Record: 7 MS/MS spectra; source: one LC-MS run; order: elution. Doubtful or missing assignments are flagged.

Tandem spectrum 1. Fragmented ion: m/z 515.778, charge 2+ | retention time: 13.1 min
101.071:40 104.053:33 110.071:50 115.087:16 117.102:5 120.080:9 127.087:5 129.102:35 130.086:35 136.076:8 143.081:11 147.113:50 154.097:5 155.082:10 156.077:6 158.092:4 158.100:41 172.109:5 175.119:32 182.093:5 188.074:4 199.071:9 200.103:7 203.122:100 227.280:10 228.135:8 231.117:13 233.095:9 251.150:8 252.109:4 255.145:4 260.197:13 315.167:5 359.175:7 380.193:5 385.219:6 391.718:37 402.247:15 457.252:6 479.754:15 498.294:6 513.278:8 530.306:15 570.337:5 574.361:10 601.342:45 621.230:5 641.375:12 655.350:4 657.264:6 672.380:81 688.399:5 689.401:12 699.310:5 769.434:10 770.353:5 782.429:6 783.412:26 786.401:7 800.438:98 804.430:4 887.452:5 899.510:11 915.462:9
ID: MVQAAQNLR [near certain, 99%]
Peak labels:
101.071 40 immonium Q
104.053 33 immonium M
110.071 50 unknown
115.087 16 internal AA-CO
117.102 5 unknown
120.080 9 unknown
127.087 5 unknown
129.102 35 unknown
130.086 35 unknown
136.076 8 unknown
143.081 11 internal AA
147.113 50 unknown
154.097 5 unknown
155.082 10 unknown
156.077 6 unknown
158.092 4 y1-NH3
158.100 41 unknown
172.109 5 internal QA-CO
175.119 32 y1
182.093 5 unknown
188.074 4 unknown
199.071 9 unknown
200.103 7 internal QA
203.122 100 a2
227.280 10 unknown
228.135 8 internal VQ
231.117 13 b2
233.095 9 unknown
251.150 8 unknown
252.109 4 unknown
255.145 4 unknown
260.197 13 unknown
315.167 5 unknown
359.175 7 b3
380.193 5 unknown
385.219 6 y3-NH3
391.718 37 unknown
402.247 15 y3
457.252 6 unknown
479.754 15 unknown
498.294 6 unknown
513.278 8 y4-NH3
530.306 15 y4
570.337 5 unknown
574.361 10 unknown
601.342 45 y5
621.230 5 unknown
641.375 12 unknown
655.350 4 y6-NH3
657.264 6 unknown
672.380 81 y6
688.399 5 unknown
689.401 12 unknown
699.310 5 unknown
769.434 10 unknown
770.353 5 unknown
782.429 6 unknown
783.412 26 y7-NH3
786.401 7 unknown
800.438 98 y7
804.430 4 unknown
887.452 5 unknown
899.510 11 y8
915.462 9 unknown

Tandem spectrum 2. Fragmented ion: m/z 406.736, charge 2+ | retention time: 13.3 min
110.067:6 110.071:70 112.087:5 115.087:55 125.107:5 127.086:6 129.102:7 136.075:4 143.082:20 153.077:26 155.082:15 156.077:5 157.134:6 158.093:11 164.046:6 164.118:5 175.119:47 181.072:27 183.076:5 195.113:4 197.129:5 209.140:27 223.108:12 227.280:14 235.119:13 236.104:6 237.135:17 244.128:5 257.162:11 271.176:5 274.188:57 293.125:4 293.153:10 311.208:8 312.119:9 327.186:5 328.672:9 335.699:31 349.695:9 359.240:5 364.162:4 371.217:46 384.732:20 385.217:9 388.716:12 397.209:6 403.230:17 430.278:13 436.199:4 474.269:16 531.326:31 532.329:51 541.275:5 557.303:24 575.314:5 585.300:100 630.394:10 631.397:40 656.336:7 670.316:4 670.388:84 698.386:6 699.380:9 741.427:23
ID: AAIT(-h2o)AEVR [very likely, 90%]
Peak labels:
110.067 6 unknown
110.071 70 unknown
112.087 5 immonium R-NH3
115.087 55 a2
125.107 5 unknown
127.086 6 unknown
129.102 7 unknown
136.075 4 unknown
143.082 20 b2
153.077 26 unknown
155.082 15 unknown
156.077 5 unknown
157.134 6 unknown
158.093 11 y1-NH3
164.046 6 unknown
164.118 5 unknown
175.119 47 y1
181.072 27 unknown
183.076 5 unknown
195.113 4 unknown
197.129 5 unknown
209.140 27 unknown
223.108 12 unknown
227.280 14 unknown
235.119 13 unknown
236.104 6 unknown
237.135 17 unknown
244.128 5 unknown
257.162 11 y2-NH3
271.176 5 unknown
274.188 57 y2
293.125 4 unknown
293.153 10 unknown
311.208 8 unknown
312.119 9 unknown
327.186 5 y6-NH3^2
328.672 9 unknown
335.699 31 y6^2
349.695 9 unknown
359.240 5 unknown
364.162 4 unknown
371.217 46 y7^2
384.732 20 unknown
385.217 9 y3-H2O
388.716 12 unknown
397.209 6 internal IT(-h2o)AE
403.230 17 y3
430.278 13 unknown
436.199 4 unknown
474.269 16 y4
531.326 31 unknown
532.329 51 unknown
541.275 5 unknown
557.303 24 y5
575.314 5 unknown
585.300 100 unknown
630.394 10 unknown
631.397 40 unknown
656.336 7 unknown
670.316 4 unknown
670.388 84 y6
698.386 6 unknown
699.380 9 unknown
741.427 23 y7

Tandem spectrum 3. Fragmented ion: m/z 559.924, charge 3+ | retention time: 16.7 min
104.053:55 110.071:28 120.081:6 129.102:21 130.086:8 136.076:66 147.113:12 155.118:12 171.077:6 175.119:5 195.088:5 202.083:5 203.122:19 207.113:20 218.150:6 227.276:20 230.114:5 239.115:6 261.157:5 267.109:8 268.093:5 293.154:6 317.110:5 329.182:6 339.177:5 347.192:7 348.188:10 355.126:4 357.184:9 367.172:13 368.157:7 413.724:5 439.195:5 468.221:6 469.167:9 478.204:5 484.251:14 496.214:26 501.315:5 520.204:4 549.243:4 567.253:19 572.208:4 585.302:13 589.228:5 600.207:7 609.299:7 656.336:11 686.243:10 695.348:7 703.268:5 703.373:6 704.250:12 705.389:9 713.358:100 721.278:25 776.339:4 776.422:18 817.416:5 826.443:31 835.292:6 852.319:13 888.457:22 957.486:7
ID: AYST(-h2o)DSNMLGATHEAK [long shot, 25%]; else AYSTD(-h2o)SNMLGATHEAK [long shot, 25%]; else AYSTDS(-h2o)NMLGATHEAK [long shot, 20%]; else AYS(-h2o)TDSNMLGATHEAK [long shot, 15%]
Peak labels for the first candidate:
104.053 55 immonium M
110.071 28 immonium H
120.081 6 unknown
129.102 21 y1-H2O
130.086 8 y1-NH3
136.076 66 immonium Y
147.113 12 y1
155.118 12 unknown
171.077 6 internal ST(-h2o)
175.119 5 unknown
195.088 5 unknown
202.083 5 internal SN
203.122 19 unknown
207.113 20 a2
218.150 6 y2
227.276 20 unknown
230.114 5 internal GAT
239.115 6 internal TH
261.157 5 unknown
267.109 8 internal HE
268.093 5 unknown
293.154 6 y5^2
317.110 5 internal DSN
329.182 6 y3-H2O
339.177 5 unknown
347.192 7 y3
348.188 10 unknown
355.126 4 unknown
357.184 9 y7^2
367.172 13 internal GATH
368.157 7 internal THE
413.724 5 y8^2
439.195 5 internal ATHE
468.221 6 unknown
469.167 9 unknown
478.204 5 unknown
484.251 14 y4
496.214 26 unknown
501.315 5 unknown
520.204 4 b5
549.243 4 unknown
567.253 19 unknown
572.208 4 unknown
585.302 13 y5
589.228 5 b6-H2O
600.207 7 unknown
609.299 7 unknown
656.336 11 y6
686.243 10 unknown
695.348 7 y7-H2O
703.268 5 b7-H2O
703.373 6 unknown
704.250 12 b7-NH3
705.389 9 unknown
713.358 100 y7
721.278 25 b7
776.339 4 unknown
776.422 18 unknown
817.416 5 unknown
826.443 31 y8
835.292 6 b8-NH3
852.319 13 b8
888.457 22 unknown
957.486 7 y9

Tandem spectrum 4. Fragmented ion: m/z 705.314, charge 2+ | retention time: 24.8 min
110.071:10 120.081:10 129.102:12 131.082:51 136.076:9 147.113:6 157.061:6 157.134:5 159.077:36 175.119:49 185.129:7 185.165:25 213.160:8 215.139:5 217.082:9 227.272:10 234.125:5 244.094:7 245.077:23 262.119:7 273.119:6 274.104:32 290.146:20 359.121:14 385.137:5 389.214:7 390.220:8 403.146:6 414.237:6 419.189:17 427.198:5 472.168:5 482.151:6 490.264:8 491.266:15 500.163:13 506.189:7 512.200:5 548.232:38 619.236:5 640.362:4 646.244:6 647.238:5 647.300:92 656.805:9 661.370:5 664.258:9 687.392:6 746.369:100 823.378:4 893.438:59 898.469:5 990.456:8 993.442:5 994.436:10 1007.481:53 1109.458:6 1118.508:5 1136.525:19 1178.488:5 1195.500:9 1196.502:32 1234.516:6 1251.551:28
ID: SADENFVVEEDR [near certain, 99%]
Peak labels:
110.071 10 unknown
120.081 10 immonium F
129.102 12 unknown
131.082 51 a2
136.076 9 unknown
147.113 6 unknown
157.061 6 unknown
157.134 5 unknown
159.077 36 b2
175.119 49 y1
185.129 7 unknown
185.165 25 unknown
213.160 8 unknown
215.139 5 unknown
217.082 9 internal DE-CO
227.272 10 unknown
234.125 5 internal NF-CO
244.094 7 internal EN
245.077 23 internal DE
262.119 7 internal NF
273.119 6 y2-NH3
274.104 32 b3
290.146 20 y2
359.121 14 internal DEN
385.137 5 b4-H2O
389.214 7 unknown
390.220 8 unknown
403.146 6 b4
414.237 6 unknown
419.189 17 y3
427.198 5 unknown
472.168 5 unknown
482.151 6 unknown
490.264 8 unknown
491.266 15 unknown
500.163 13 b5-NH3
506.189 7 internal DENF
512.200 5 unknown
548.232 38 y4
619.236 5 unknown
640.362 4 unknown
646.244 6 b6-H2O
647.238 5 b6-NH3
647.300 92 y5
656.805 9 unknown
661.370 5 unknown
664.258 9 b6
687.392 6 unknown
746.369 100 y6
823.378 4 unknown
893.438 59 y7
898.469 5 unknown
990.456 8 y8-NH3
993.442 5 unknown
994.436 10 unknown
1007.481 53 y8
1109.458 6 unknown
1118.508 5 y9-H2O
1136.525 19 y9
1178.488 5 unknown
1195.500 9 unknown
1196.502 32 unknown
1234.516 6 y10-NH3
1251.551 28 y10

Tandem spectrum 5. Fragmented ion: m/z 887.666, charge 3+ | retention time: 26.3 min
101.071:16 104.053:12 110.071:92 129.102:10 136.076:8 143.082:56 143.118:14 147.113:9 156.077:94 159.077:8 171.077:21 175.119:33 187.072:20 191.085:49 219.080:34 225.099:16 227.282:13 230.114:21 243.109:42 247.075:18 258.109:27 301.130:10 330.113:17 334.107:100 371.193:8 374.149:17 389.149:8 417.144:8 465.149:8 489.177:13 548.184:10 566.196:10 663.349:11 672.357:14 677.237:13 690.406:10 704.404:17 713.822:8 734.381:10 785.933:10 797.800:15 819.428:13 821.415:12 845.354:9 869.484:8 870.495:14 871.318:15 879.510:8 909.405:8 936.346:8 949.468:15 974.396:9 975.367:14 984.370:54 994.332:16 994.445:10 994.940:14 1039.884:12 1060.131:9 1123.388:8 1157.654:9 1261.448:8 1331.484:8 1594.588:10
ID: SMDMTQPEGEHSAHEGMEGMDMSH [near certain, 99%]
Peak labels:
101.071 16 immonium Q
104.053 12 immonium M
110.071 92 immonium H
129.102 10 unknown
136.076 8 unknown
143.082 56 unknown
143.118 14 unknown
147.113 9 unknown
156.077 94 y1
159.077 8 internal SA
171.077 21 unknown
175.119 33 unknown
187.072 20 internal EG
191.085 49 a2
219.080 34 b2
225.099 16 y2-H2O
227.282 13 unknown
230.114 21 internal TQ
243.109 42 y2
247.075 18 internal MD
258.109 27 unknown
301.130 10 unknown
330.113 17 unknown
334.107 100 b3
371.193 8 unknown
374.149 17 y3
389.149 8 unknown
417.144 8 unknown
465.149 8 b4
489.177 13 y4
548.184 10 b5-H2O
566.196 10 b5
663.349 11 unknown
672.357 14 unknown
677.237 13 y6
690.406 10 unknown
704.404 17 unknown
713.822 8 unknown
734.381 10 unknown
785.933 10 unknown
797.800 15 unknown
819.428 13 unknown
821.415 12 unknown
845.354 9 unknown
869.484 8 unknown
870.495 14 unknown
871.318 15 y16^2
879.510 8 unknown
909.405 8 unknown
936.346 8 unknown
949.468 15 unknown
974.396 9 unknown
975.367 14 y18-H2O^2
984.370 54 y18^2
994.332 16 unknown
994.445 10 unknown
994.940 14 unknown
1039.884 12 y19-NH3^2
1060.131 9 unknown
1123.388 8 y10
1157.654 9 unknown
1261.448 8 unknown
1331.484 8 y12
1594.588 10 unknown

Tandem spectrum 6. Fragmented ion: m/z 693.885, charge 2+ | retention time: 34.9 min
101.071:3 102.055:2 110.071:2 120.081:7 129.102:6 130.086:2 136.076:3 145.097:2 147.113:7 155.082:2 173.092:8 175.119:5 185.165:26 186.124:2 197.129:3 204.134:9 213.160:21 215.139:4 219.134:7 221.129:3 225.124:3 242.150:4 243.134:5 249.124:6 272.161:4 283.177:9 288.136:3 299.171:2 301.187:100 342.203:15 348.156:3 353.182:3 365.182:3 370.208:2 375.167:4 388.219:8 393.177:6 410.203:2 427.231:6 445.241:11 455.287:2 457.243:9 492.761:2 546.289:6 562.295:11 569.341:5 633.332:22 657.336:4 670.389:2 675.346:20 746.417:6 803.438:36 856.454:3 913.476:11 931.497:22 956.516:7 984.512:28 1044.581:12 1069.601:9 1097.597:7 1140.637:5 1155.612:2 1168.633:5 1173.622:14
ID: RIEAVTGEGAIATV [very likely, 90%]
Peak labels:
101.071 3 unknown
102.055 2 immonium E
110.071 2 unknown
120.081 7 unknown
129.102 6 unknown
130.086 2 unknown
136.076 3 unknown
145.097 2 unknown
147.113 7 unknown
155.082 2 unknown
173.092 8 unknown
175.119 5 unknown
185.165 26 unknown
186.124 2 unknown
197.129 3 unknown
204.134 9 unknown
213.160 21 unknown
215.139 4 unknown
219.134 7 y2
221.129 3 unknown
225.124 3 unknown
242.150 4 unknown
243.134 5 unknown
249.124 6 unknown
272.161 4 y3-H2O
283.177 9 unknown
288.136 3 unknown
299.171 2 unknown
301.187 100 unknown
342.203 15 unknown
348.156 3 unknown
353.182 3 unknown
365.182 3 unknown
370.208 2 unknown
375.167 4 unknown
388.219 8 unknown
393.177 6 unknown
410.203 2 unknown
427.231 6 unknown
445.241 11 unknown
455.287 2 unknown
457.243 9 b9^2
492.761 2 b10^2
546.289 6 unknown
562.295 11 unknown
569.341 5 b5
633.332 22 unknown
657.336 4 unknown
670.389 2 b6
675.346 20 unknown
746.417 6 unknown
803.438 36 unknown
856.454 3 b8
913.476 11 b9
931.497 22 unknown
956.516 7 a10
984.512 28 b10
1044.581 12 unknown
1069.601 9 a11
1097.597 7 b11
1140.637 5 a12
1155.612 2 unknown
1168.633 5 b12
1173.622 14 unknown

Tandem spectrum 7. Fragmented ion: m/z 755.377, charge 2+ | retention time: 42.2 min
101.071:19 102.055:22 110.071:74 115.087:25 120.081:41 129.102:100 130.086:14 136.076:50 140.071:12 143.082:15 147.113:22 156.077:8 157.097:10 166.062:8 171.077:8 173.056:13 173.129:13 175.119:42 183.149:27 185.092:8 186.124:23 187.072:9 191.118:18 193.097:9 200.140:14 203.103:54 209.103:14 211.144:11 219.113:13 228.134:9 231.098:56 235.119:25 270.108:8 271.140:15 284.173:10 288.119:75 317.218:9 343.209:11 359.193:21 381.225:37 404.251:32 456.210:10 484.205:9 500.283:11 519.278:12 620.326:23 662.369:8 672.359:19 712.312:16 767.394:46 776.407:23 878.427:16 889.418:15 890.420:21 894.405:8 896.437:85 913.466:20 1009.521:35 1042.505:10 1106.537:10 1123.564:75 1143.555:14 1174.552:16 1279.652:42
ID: TEGVNIEFTDSGIK [near certain, 99%]
Peak labels:
101.071 19 unknown
102.055 22 immonium E
110.071 74 unknown
115.087 25 unknown
120.081 41 immonium F
129.102 100 y1-H2O
130.086 14 y1-NH3
136.076 50 unknown
140.071 12 unknown
143.082 15 unknown
147.113 22 y1
156.077 8 unknown
157.097 10 internal GV
166.062 8 unknown
171.077 8 unknown
173.056 13 unknown
173.129 13 unknown
175.119 42 unknown
183.149 27 unknown
185.092 8 unknown
186.124 23 unknown
187.072 9 internal EG
191.118 18 unknown
193.097 9 unknown
200.140 14 internal NI-CO
203.103 54 a2
209.103 14 unknown
211.144 11 unknown
219.113 13 unknown
228.134 9 internal NI
231.098 56 b2
235.119 25 unknown
270.108 8 b3-H2O
271.140 15 internal GVN
284.173 10 unknown
288.119 75 b3
317.218 9 y3
343.209 11 unknown
359.193 21 unknown
381.225 37 unknown
404.251 32 y4
456.210 10 unknown
484.205 9 b5-NH3
500.283 11 unknown
519.278 12 y5
620.326 23 y6
662.369 8 unknown
672.359 19 unknown
712.312 16 unknown
767.394 46 y7
776.407 23 unknown
878.427 16 y8-H2O
889.418 15 unknown
890.420 21 b8
894.405 8 unknown
896.437 85 y8
913.466 20 unknown
1009.521 35 y9
1042.505 10 unknown
1106.537 10 y10-NH3
1123.564 75 y10
1143.555 14 unknown
1174.552 16 unknown
1279.652 42 y12

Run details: The protein sample was treated with trypsin for digestion. Fragmentation was done with HCD.